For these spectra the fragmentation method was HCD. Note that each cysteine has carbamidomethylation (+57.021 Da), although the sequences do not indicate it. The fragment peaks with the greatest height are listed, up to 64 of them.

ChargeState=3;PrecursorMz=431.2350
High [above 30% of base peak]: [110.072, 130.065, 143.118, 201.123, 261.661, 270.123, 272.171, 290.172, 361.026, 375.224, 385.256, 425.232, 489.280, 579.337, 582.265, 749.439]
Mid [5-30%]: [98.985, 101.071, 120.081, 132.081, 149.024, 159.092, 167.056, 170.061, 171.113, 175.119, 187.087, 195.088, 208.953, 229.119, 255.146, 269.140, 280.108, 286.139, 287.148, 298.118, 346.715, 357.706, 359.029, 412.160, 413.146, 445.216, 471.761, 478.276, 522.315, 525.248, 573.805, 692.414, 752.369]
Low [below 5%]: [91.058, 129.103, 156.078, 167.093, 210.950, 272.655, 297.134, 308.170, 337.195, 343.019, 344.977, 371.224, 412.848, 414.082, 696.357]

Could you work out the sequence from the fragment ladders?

The precursor has m/z 431.2350 and charge 3+, which gives a neutral mass of 1290.683 Da.

Here is the y series, read from the C-terminus and starting from water plus a proton (19.018):
y1 175.119: +156.101 = R
y2 272.171: +97.052 = P
y3 385.256: +113.085 = L/I
y4 522.315: +137.059 = H
y5 579.337: +57.022 = G
y6 692.414: +113.077 = L/I
y7 749.439: +57.025 = G
The whole peptide (MH+) lies 542.25 above the last y ion, matching a gap of unknown composition

Together the steps give [gap 542.25]GLGHLPR, with each open stretch written as its mass. L stands for leucine or isoleucine, which have the same mass.

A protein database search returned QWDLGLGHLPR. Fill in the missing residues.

QWDL accounts for the 542.25 gap (calc. 542.249).
The peptide's calculated mass is 1290.683 Da.

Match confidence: 0.99
Marked peaks:
ion	m/z
y1	175.119
y2	272.171
y3	385.256
y4	522.315
y4(2+)	261.661
y5	579.337
y5(2+)	290.172
y6	692.414
y6(2+)	346.715
y7	749.439
y7(2+)	375.224
y9(2+)	489.280
y2-NH3	255.146
y10-NH3(2+)	573.805
b2-H2O	297.134
b2-NH3	298.118
b3-H2O	412.160
b3-NH3	413.146
b4-H2O	525.248
b5-H2O	582.265
b7-H2O	752.369
b8-H2O(2+)	445.216
a1	101.071
a2	287.148
prec-H2O(3+)	425.232
internal LG-CO	143.118
internal GH-CO	167.093
internal LG	171.113
internal GH	195.088
internal DL-CO	201.123
internal DL	229.119
internal DLG	286.139
internal LGH	308.170
imm. H	110.072
imm. W	159.092